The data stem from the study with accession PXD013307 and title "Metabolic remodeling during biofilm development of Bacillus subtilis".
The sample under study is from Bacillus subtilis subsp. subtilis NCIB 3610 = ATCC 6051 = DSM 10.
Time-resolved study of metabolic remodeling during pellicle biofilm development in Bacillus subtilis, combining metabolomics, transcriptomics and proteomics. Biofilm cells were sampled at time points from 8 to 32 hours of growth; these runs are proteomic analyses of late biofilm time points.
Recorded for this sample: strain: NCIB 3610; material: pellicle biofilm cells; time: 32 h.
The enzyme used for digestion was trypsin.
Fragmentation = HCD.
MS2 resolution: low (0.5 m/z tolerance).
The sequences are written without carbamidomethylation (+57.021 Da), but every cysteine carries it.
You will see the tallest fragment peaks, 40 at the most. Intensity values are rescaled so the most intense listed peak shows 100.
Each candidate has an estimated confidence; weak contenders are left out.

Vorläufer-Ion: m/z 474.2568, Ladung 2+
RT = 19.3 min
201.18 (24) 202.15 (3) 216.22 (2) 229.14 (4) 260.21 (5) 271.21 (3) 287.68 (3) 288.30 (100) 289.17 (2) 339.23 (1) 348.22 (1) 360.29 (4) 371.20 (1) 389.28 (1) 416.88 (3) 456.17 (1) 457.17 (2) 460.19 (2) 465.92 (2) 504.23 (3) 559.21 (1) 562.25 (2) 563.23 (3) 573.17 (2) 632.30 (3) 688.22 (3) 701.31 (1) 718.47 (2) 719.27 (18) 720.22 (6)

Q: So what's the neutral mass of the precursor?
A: It comes to 946.499 Da, via (m/z − 1.00728) × 2.

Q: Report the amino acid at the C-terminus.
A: It is lysine (K).

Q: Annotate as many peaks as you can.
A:
260.21 y2 +LK
504.23 y4 +DE
632.30 y5 +K
719.27 y6 +S
360.29 y6(2+)
416.88 y7(2+) +I
229.14 b2 +DI
688.22 b6
201.18 a2
288.30 a3
720.22 y6 iso1

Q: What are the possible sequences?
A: DISKDELK
Probability: 99%

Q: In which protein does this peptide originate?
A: Phosphate-binding protein PstS (pstS, P46338), residues 135 to 142.

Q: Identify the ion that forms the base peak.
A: At m/z 288.30: a3, corresponding to the first 3 residues (DIS), charge 1+, minus CO.

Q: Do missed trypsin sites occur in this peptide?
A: 1, namely after K4.

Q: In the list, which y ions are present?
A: y2, y4, y5, y6 and y7.